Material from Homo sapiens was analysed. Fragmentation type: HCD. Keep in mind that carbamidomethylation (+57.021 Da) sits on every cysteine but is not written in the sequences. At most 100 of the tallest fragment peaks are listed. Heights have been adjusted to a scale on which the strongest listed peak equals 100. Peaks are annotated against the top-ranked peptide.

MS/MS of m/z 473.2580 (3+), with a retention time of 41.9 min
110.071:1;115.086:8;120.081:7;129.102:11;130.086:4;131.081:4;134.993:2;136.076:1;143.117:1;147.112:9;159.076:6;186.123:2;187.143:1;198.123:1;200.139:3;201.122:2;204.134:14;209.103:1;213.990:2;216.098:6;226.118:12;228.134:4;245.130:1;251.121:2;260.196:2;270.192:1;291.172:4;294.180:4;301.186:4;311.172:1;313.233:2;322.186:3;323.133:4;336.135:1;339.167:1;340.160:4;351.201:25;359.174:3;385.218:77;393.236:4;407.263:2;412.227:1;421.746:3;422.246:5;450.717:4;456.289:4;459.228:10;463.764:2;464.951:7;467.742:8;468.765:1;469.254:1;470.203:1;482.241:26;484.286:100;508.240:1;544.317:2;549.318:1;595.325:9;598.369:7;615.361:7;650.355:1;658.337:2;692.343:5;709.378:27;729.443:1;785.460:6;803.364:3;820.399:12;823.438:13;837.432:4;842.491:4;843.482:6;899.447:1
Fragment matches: {"147.112": "y_1", "204.134": "y_2", "351.201": "y_3", "482.241": "y_4", "595.325": "y_5", "837.432": "y_7", "467.742": "y_8++", "270.192": "b_2", "385.218": "b_3", "484.286": "b_4", "291.172": "b_5++", "823.438": "b_7", "412.227": "b_7++", "468.765": "b_8++", "129.102": "y_1-H2O", "130.086": "y_1-NH3", "186.123": "y_2-H2O", "692.343": "y_6-NH3", "820.399": "y_7-NH3", "459.228": "y_8-NH3++", "456.289": "a_4", "709.378": "prec++", "198.123": "internal PQ-CO", "200.139": "internal NL-CO", "226.118": "internal PQ", "228.134": "internal NL", "245.130": "internal LM", "336.135": "internal MFG", "340.160": "internal PQN", "359.174": "internal NLM", "120.081": "immonium F"}
Peptide matches: {"RLDVPQNLMFGK": "99%"}
Modified residues: none
Chemical formula: C63H104N18O17S
Calculated monoisotopic mass: 1416.7548 Da
Precursor mass error: -1.8 ppm
Bond coverage: 9 of 11
Source protein: CD166 antigen (ALCAM, Q13740)
Organism: Homo sapiens
Neutral mass: 1416.752 Da